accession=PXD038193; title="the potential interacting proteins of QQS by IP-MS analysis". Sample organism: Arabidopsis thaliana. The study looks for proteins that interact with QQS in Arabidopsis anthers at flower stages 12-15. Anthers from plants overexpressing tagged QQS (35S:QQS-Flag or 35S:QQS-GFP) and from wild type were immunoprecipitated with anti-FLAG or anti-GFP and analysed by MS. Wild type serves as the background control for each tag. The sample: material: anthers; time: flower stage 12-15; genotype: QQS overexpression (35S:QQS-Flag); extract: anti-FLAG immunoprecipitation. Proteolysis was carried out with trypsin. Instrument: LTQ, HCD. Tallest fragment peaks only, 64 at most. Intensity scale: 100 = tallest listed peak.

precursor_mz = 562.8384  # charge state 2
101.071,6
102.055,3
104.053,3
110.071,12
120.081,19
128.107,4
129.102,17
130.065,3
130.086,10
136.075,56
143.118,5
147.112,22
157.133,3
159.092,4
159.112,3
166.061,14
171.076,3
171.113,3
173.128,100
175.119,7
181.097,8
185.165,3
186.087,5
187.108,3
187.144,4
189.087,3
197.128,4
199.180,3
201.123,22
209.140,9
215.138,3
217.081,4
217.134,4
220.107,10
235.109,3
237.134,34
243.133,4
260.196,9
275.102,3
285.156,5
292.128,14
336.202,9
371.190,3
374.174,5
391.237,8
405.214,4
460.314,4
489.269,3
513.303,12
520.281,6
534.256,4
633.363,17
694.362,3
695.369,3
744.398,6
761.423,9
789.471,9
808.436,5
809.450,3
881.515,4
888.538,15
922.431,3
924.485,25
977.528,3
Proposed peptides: {"VHVTLDSLLK": "99%"}
Modifications: none; Calculated mass: 1123.6601 Da; Precursor mass error: +1.9 ppm; Explained intensity: 26%; Measured neutral mass: 1123.662 Da; Residues the ladder does not order: T4-D6, S7-L8
Labelled peaks:
imm(H): 110.071
y1-H2O: 129.102
y1-NH3: 130.086
y1: 147.112
a2: 209.140
b2: 237.134
y2: 260.196
b3: 336.202
y4: 460.314
y9 2+: 513.303
y7: 789.471
y8: 888.538